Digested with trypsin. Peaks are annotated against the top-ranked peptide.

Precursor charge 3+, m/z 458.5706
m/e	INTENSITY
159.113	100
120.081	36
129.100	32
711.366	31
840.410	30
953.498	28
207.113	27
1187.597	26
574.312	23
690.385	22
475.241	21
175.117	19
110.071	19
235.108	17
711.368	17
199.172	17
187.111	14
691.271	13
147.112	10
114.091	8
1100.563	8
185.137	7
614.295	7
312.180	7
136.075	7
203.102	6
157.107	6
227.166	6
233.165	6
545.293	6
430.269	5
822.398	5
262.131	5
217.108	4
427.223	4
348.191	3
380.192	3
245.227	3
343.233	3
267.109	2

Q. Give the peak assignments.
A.
m/z 175.117: y_1 +R
m/z 312.180: y_2 +H
m/z 475.241: y_3 +Y
m/z 574.312: y_4 +V
m/z 711.368: y_5 +H
m/z 840.410: y_6 +E
m/z 953.498: y_7 +L
m/z 1100.563: y_8 +F
m/z 1187.597: y_9 +S
m/z 187.111: b_2 +SV
m/z 157.107: y_1-H2O
m/z 822.398: y_6-H2O
m/z 159.113: a_2
m/z 207.113: int(SF-CO)
m/z 235.108: int(SF)
m/z 267.109: int(EH)
m/z 348.191: int(SFL)
m/z 380.192: int(LEH)
m/z 110.071: H immonium
m/z 120.081: F immonium
m/z 136.075: Y immonium

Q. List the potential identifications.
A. SVSFLEHVYHR
Chance of being right: 99%